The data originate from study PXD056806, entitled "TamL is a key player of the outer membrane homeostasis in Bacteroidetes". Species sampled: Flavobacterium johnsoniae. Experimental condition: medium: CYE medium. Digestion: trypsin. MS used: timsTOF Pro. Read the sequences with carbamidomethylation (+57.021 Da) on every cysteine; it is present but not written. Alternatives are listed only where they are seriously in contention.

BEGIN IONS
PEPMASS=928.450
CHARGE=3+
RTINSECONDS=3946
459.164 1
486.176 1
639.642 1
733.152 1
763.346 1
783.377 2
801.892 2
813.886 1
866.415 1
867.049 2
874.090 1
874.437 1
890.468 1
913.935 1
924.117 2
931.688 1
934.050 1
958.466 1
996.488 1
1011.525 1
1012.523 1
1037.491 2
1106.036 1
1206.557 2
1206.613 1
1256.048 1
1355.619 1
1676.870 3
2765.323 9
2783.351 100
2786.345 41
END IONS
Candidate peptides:
1. YPIGTCANETPTALHTVYTFSPQSK (60%)
2. something unlisted (40%)
Observed mass: 2782.328 Da
Explained peaks: 763.346 is b7; 813.886 is b15²⁺; 874.090 is y24³⁺; 913.935 is b17²⁺; 1037.491 is b19-NH3²⁺; 1676.870 is y15; 2783.351 is precursor